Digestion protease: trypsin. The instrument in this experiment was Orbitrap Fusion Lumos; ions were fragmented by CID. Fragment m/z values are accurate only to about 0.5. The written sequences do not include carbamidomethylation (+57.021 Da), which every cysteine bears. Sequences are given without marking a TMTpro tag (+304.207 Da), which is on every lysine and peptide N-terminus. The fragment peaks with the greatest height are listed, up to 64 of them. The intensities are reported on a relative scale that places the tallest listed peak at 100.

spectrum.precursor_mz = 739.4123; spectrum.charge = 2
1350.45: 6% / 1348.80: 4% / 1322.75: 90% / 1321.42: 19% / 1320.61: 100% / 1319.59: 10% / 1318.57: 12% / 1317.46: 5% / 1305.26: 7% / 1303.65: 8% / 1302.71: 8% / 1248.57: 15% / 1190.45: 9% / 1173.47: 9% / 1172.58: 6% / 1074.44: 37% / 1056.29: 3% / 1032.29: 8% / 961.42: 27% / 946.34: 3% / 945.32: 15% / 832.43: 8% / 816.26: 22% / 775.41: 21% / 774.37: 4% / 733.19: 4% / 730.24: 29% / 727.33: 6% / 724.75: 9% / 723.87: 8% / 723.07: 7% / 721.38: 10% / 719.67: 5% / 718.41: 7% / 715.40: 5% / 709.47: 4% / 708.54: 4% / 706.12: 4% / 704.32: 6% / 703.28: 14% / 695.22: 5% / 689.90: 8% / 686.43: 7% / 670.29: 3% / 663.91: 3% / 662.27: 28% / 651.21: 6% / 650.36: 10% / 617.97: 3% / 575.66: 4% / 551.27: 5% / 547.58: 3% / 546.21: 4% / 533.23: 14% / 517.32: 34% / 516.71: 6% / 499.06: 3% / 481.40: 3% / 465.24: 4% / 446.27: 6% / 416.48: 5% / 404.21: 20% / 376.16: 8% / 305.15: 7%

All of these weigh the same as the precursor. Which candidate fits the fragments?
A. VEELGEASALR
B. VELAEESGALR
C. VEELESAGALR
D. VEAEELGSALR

Answer A: VEELGEASALR. Compare the matched b and y ions: 15 for A, 8 for B, 11 for C and 9 for D.

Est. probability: 0.99
What each peak is: 446.27 -> y(4) | 517.32 -> y(5) | 703.28 -> y(7) | 816.26 -> y(8) | 945.32 -> y(9) | 1074.44 -> y(10) | 404.21 -> b(1) | 533.23 -> b(2) | 662.27 -> b(3) | 775.41 -> b(4) | 832.43 -> b(5) | 961.42 -> b(6) | 1190.45 -> b(9) | 1303.65 -> b(10) | 1172.58 -> b(9)-H2O | 376.16 -> a(1) | 730.24 -> prec-H2O++ | 704.32 -> y(7) M+1 | 946.34 -> y(9) M+1